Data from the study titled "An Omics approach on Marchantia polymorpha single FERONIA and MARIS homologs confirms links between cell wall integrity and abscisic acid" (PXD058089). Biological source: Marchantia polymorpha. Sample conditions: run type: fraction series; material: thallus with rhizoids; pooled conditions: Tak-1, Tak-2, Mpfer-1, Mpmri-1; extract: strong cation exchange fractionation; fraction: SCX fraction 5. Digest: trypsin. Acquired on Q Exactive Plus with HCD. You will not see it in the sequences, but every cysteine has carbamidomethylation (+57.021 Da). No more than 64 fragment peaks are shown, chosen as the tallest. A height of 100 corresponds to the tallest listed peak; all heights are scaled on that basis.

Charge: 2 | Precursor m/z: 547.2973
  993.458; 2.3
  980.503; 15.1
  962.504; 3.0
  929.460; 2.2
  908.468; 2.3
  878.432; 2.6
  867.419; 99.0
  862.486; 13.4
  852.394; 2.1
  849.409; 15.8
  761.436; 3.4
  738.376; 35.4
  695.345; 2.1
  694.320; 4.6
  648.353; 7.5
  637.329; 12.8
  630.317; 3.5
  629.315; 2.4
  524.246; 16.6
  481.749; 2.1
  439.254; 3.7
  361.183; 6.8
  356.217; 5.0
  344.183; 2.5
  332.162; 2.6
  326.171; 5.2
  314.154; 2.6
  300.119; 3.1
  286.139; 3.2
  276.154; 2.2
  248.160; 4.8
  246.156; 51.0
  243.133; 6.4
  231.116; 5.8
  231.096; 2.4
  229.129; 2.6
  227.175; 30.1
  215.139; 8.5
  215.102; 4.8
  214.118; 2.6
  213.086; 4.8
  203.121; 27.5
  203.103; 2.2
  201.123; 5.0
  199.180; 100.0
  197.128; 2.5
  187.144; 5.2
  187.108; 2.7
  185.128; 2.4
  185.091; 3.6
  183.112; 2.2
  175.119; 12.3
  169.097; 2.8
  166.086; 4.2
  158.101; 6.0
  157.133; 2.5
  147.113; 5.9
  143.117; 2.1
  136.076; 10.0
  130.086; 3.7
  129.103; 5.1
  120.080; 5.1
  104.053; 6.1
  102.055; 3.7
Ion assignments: 175.12 y1 +R, 246.16 y2 +A, 361.18 y3 +D, 524.25 y4 +Y, 637.33 y5 +L, 738.38 y6 +T, 867.42 y7 +E, 980.50 y8 +I, 227.18 b2 +II, 356.22 b3 +E, 229.13 y2-NH3, 849.41 y7-H2O, 481.75 y8-H2O++, 439.25 b4-H2O, 199.18 a2, 187.14 internal-TL-CO, 197.13 internal-TL-H2O, 203.10 internal-ET-CO, 213.09 internal-ET-H2O, 215.14 internal-TL, 231.10 internal-ET, 243.13 internal-IE, 326.17 internal-IET-H2O, 344.18 internal-IET, 102.06 immonium E, 136.08 immonium Y
Possible peptides:
1. IIETLYDAR (confidence 99%)
Mods: none; Elemental formula: C49H80N12O16; Monoisotopic mass: 1092.5815 Da; Intensity explained: 73%; Cleavages seen: 8 of 8; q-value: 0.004